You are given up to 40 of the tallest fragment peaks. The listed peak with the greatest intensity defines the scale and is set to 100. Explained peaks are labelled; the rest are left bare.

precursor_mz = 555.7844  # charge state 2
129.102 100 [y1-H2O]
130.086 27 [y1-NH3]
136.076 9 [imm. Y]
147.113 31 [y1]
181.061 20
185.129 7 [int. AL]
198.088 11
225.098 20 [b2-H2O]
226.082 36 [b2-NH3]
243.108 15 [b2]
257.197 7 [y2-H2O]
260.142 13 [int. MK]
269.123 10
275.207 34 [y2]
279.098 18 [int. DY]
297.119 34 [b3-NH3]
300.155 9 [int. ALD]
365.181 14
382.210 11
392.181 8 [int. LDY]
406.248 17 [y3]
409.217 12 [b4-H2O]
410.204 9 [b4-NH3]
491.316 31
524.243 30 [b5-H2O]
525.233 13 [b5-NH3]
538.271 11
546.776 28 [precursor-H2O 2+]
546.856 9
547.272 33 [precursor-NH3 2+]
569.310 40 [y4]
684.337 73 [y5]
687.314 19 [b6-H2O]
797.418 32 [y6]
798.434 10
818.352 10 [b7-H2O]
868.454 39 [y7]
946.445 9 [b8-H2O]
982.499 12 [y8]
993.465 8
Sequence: QNALDYMKK [0.99]
Modifications: none
Chemical formula: C48H79N13O15S
Calculated mass: 1109.5539 Da
Precursor mass error: +0.3 ppm
Backbone bonds with an ion: 8 of 8
Measured neutral mass: 1109.554 Da

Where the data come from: Protease used: trypsin. For these measurements the instrument was Orbitrap Exploris 480 and fragmentation was done by HCD.